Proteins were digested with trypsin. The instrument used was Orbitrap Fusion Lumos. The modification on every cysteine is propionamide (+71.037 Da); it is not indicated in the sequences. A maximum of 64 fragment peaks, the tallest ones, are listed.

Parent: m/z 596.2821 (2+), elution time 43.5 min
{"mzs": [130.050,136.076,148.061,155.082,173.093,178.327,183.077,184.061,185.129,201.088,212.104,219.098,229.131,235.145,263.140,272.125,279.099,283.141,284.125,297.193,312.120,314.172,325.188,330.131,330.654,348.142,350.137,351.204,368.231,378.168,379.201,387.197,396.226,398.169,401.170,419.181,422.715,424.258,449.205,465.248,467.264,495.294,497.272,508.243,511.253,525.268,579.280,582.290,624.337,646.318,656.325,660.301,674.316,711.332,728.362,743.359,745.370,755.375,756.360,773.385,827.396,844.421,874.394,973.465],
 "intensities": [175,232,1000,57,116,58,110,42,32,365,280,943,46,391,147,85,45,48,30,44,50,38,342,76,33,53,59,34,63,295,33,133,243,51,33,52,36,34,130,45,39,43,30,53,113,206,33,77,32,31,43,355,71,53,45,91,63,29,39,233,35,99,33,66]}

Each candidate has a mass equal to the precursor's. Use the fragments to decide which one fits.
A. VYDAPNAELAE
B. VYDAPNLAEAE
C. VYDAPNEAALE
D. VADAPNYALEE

Candidate B: VYDAPNLAEAE. In terms of matched b and y ions, the counts are 8 for A, 12 for B, 6 for C and 1 for D.

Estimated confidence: 99%
What each peak is: 130.05 [y1-H2O], 136.08 [imm(Y)], 148.06 [y1], 185.13 [int(LA)], 201.09 [y2-H2O], 212.10 [int(PN)], 219.10 [y2], 235.15 [a2], 263.14 [b2], 272.13 [int(AEA)], 279.10 [int(YD)], 283.14 [int(APN)], 284.13 [int(DAP)], 314.17 [int(LAE)], 325.19 [int(PNL)], 330.13 [y3-H2O], 348.14 [y3], 350.14 [int(YDA)], 378.17 [b3], 396.23 [int(APNL)], 398.17 [int(DAPN)], 401.17 [y4-H2O], 419.18 [y4], 449.21 [b4], 525.27 [int(PNLAE)], 660.30 [b6], 743.36 [y7], 755.38 [b7-H2O], 756.36 [b7-NH3], 773.39 [b7], 827.40 [b8-NH3], 844.42 [b8], 973.47 [b9]